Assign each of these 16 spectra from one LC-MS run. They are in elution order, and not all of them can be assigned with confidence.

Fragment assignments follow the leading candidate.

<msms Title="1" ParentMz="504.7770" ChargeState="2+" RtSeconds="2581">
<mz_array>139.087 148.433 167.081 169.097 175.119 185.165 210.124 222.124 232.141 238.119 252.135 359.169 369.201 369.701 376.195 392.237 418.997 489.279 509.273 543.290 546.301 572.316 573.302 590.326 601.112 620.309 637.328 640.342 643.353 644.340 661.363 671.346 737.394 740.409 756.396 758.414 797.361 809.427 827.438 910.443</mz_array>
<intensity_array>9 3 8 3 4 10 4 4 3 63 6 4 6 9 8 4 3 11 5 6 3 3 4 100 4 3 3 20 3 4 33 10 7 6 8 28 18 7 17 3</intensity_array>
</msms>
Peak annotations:
175.119: y1
232.141: y2
543.290: y5
640.342: y6
737.394: y7
369.201: y7++
Possible identities: {"IGTPPPVDGR": "85%"}
PTMs: none; Intensity explained: 10%
Another precursor seems to contribute: VIC(cam)QGFTGK, charge 2, m/z 505.26; its peaks: y5 509.273, y6 637.328, y7 797.361, y8 910.443

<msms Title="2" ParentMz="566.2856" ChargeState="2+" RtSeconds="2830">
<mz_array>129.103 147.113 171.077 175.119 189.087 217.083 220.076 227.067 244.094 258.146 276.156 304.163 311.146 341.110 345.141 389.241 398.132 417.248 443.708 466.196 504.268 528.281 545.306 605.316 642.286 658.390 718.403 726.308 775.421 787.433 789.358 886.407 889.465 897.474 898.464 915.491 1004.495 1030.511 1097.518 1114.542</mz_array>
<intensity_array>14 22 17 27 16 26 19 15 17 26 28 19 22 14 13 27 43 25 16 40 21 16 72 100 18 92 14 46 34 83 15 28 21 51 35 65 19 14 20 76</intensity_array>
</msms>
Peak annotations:
175.119: y1
417.248: y3
545.306: y4
915.491: y7
217.083: b2
528.281: y4-NH3
897.474: y7-H2O
898.464: y7-NH3
189.087: a2
Possible identities: {"ESIEQQEIR": "60%"}

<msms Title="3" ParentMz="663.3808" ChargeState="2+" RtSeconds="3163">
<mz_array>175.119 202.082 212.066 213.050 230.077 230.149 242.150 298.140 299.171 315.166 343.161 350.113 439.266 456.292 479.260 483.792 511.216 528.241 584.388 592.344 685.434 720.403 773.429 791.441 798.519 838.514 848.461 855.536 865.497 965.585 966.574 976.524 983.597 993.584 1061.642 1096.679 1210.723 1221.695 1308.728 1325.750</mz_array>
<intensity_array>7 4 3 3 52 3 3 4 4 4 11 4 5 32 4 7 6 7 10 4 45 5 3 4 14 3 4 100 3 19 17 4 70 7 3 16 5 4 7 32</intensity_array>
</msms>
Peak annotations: no assignments
Possible identities: no peptide assigned

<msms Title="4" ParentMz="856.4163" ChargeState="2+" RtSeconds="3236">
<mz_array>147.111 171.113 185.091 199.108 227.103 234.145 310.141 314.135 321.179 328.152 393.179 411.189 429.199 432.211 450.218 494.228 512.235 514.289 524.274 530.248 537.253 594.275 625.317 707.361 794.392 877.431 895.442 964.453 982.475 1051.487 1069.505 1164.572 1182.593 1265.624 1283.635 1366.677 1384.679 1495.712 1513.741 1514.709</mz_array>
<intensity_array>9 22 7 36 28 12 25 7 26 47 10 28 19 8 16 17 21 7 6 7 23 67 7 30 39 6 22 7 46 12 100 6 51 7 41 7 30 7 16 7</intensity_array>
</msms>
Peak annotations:
147.111: y1
234.145: y2
321.179: y3
450.218: y4
537.253: y5
594.275: y6
707.361: y7
794.392: y8
895.442: y9
982.475: y10
1069.505: y11
1182.593: y12
1283.635: y13
1384.679: y14
1513.741: y15
199.108: b2
328.152: b3
429.199: b4
530.248: b5
432.211: y4-H2O
877.431: y9-H2O
964.453: y10-H2O
1051.487: y11-H2O
1164.572: y12-H2O
1265.624: y13-H2O
1366.677: y14-H2O
1495.712: y15-H2O
310.141: b3-H2O
411.189: b4-H2O
512.235: b5-H2O
625.317: b6-H2O
171.113: a2
227.103: int PE
Possible identities: {"TPETTLSSTSLGSESSK": "99%"}
PTMs: none; Intensity explained: 93%

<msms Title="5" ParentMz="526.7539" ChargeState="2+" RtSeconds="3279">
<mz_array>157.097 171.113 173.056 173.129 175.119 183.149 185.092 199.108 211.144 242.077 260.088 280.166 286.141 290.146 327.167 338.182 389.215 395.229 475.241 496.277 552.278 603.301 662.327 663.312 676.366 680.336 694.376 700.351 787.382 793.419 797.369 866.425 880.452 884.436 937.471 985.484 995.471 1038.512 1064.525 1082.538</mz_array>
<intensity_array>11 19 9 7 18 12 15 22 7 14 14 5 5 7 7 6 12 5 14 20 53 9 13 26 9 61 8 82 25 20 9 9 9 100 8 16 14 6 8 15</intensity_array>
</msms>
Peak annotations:
175.119: y1
338.182: y2
880.452: y7
937.471: y8
173.056: b2
Possible identities: {"DGEVNSIYR": "60%"}

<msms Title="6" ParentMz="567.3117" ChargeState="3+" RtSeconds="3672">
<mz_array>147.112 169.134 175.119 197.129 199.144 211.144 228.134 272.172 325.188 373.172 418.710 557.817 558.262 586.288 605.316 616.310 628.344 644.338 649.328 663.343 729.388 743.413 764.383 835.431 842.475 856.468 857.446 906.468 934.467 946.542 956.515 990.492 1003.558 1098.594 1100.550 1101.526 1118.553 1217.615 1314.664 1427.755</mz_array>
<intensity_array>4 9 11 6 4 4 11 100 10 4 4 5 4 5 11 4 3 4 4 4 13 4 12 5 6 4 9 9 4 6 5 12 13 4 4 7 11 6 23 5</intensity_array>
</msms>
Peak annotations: no assignments
Possible identities: none found
A peptide near this m/z would explain some peaks: IPVQYQINVEKDPR, charge 3, m/z 566.98; its peaks: y1 175.119, b2 211.144, y2 272.172, y5 644.338, b6 729.388, b7 842.475, y7 857.446, b8 956.515, y9 1098.594, b12 1427.755

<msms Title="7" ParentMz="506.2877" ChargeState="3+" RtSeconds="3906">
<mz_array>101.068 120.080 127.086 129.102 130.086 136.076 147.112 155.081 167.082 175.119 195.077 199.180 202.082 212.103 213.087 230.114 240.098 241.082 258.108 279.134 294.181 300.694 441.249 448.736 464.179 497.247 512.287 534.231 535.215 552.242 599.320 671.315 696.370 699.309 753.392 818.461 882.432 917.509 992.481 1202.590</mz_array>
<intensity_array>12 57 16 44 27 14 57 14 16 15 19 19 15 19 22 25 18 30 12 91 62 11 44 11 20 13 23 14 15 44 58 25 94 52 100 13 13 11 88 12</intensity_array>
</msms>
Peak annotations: no assignments
Possible identities: unknown

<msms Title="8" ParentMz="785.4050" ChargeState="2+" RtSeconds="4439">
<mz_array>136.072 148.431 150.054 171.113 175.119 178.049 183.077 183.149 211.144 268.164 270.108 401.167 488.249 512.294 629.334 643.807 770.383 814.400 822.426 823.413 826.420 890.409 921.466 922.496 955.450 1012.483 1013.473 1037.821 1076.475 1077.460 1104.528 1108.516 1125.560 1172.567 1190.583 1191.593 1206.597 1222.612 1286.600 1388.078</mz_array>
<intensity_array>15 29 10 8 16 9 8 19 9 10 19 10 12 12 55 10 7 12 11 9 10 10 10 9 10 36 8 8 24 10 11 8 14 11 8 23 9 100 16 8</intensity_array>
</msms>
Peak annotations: no assignments
Possible identities: not identified

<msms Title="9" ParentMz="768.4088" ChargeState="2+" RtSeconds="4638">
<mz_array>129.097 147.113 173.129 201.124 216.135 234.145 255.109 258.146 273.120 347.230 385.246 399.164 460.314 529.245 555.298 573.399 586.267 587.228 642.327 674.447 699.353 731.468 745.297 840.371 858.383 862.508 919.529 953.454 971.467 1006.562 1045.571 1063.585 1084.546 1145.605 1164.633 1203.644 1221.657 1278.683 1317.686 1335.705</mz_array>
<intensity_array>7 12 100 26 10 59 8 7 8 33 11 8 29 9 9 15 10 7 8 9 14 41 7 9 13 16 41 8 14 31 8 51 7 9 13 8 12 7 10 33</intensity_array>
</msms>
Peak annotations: no assignments
Possible identities: unknown

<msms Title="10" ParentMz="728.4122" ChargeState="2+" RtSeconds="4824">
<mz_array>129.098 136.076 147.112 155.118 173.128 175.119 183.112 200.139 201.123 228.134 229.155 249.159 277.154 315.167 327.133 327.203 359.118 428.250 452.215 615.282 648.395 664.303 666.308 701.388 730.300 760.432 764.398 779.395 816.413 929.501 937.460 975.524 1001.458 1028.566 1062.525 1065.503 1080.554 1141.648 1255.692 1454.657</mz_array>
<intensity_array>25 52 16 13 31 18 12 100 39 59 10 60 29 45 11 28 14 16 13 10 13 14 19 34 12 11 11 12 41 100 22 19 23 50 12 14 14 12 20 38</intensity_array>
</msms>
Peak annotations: no assignments
Possible identities: no confident match

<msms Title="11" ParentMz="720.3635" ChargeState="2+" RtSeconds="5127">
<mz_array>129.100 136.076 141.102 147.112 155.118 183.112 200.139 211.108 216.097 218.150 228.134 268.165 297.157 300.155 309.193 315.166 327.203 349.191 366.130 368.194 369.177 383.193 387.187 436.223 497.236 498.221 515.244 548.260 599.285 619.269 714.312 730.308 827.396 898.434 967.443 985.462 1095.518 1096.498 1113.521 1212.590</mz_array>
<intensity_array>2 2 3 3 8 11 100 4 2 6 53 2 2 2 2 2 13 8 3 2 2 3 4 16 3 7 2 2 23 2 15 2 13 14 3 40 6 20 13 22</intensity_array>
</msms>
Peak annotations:
147.112: y1
218.150: y2
349.191: y3
436.223: y4
599.285: y5
714.312: y6
827.396: y7
898.434: y8
985.462: y9
1113.521: y10
1212.590: y11
228.134: b2
327.203: b3
129.100: y1-H2O
1095.518: y10-H2O
1096.498: y10-NH3
548.260: y10-H2O++
211.108: b2-NH3
309.193: b3-H2O
200.139: a2
216.097: int QS
297.157: int VQS-H2O
300.155: int ALD
315.166: int VQS
366.130: int DYS
387.187: int SALD
136.076: imm(Y)
Possible identities: {"NIVQSALDYSMAK": "99%"}
PTMs: none; Intensity explained: 89%

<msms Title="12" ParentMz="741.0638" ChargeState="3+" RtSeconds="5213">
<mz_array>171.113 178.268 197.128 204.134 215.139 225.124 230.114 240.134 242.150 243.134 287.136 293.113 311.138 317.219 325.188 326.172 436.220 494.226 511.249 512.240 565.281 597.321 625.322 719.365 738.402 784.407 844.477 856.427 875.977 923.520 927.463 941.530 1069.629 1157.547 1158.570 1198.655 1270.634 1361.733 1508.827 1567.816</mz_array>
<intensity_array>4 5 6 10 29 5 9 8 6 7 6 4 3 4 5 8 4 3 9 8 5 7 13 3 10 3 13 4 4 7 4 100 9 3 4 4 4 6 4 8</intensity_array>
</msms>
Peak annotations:
204.134: y2
317.219: y3
844.477: y8
941.530: y9
1069.629: y10
1361.733: y12
243.134: b2
923.520: y9-H2O
225.124: b2-H2O
326.172: b3-H2O
511.249: b5-H2O
512.240: b5-NH3
625.322: b6-NH3
215.139: a2
171.113: int GI
230.114: int TQ
242.150: int GIA
287.136: int TQG
293.113: int YE
311.138: int FY
Possible identities: {"ELTQGIAFYEKPPTSELLGK": "90%"}
PTMs: none; Intensity explained: 73%

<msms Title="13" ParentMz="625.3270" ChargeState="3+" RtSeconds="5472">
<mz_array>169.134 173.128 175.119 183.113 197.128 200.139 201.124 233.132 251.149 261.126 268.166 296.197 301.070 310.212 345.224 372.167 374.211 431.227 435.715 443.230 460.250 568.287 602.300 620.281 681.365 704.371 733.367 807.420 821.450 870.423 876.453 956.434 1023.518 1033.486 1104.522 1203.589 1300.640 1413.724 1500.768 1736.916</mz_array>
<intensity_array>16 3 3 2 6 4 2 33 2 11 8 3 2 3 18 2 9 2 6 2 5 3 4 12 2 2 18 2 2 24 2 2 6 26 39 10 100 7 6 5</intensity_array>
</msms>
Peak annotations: no assignments
Possible identities: unidentified

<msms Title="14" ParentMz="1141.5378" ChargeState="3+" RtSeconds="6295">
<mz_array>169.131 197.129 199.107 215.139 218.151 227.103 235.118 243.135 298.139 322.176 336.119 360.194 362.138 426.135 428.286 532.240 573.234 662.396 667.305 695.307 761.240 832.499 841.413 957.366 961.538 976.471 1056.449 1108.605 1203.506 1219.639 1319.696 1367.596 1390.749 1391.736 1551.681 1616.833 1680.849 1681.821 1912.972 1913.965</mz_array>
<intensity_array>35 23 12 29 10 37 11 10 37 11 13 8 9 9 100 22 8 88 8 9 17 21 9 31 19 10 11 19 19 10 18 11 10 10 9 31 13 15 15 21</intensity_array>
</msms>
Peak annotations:
218.151: y2
428.286: y4
662.396: y6
832.499: y8
961.538: y9
1108.605: y10
1680.849: y15
243.135: b2
1219.639: y11-NH3
1390.749: y13-CH4SO
1616.833: y15-CH4SO
1913.965: y18-CH4SO
322.176: b3-H2O
215.139: a2
197.129: int PV
199.107: int PE-CO
227.103: int PE
235.118: int PH
298.139: int PEA
336.119: int YGD
360.194: int PVY
362.138: int M(ox)DV
426.135: int DYM(ox)
532.240: int PVYGD
573.234: int PEAM(ox)Q
Possible identities: {"ELPVYGDYM(ox)DVFPEAPEAM(ox)QFEGLPHPLAK": "90%"}
PTMs: oxidation on M9 and oxidation on M19; Intensity explained: 72%

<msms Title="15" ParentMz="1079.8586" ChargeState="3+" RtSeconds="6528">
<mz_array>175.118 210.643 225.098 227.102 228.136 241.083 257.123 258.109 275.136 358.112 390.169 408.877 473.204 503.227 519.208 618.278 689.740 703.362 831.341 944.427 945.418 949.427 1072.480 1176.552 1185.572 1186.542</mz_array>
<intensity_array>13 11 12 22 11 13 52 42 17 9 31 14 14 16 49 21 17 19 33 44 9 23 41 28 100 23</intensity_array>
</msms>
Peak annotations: no assignments
Possible identities: unassigned

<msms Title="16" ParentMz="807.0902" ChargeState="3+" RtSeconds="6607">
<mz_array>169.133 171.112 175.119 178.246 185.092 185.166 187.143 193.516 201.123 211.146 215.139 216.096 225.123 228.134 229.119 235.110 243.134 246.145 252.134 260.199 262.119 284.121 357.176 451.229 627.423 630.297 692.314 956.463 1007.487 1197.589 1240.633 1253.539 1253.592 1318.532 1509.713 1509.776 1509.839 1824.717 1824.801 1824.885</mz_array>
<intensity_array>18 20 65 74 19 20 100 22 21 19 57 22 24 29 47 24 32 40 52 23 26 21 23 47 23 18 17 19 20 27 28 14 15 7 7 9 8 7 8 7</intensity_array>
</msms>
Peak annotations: no assignments
Possible identities: unidentified

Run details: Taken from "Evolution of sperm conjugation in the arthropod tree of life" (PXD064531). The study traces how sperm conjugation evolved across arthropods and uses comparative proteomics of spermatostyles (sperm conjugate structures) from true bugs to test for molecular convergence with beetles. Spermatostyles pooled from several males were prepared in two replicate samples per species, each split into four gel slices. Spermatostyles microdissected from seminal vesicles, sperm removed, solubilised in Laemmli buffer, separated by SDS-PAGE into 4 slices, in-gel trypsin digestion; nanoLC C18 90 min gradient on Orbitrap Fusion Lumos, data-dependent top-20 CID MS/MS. The sample: organism: Cuerna striata; material: spermatostyles (pooled from several males); extract: SDS-PAGE gel slice, in-gel tryptic digest; fraction: gel slice 3. The peptides come from proteins digested with trypsin. Mass spectrometer used: Orbitrap Fusion Lumos.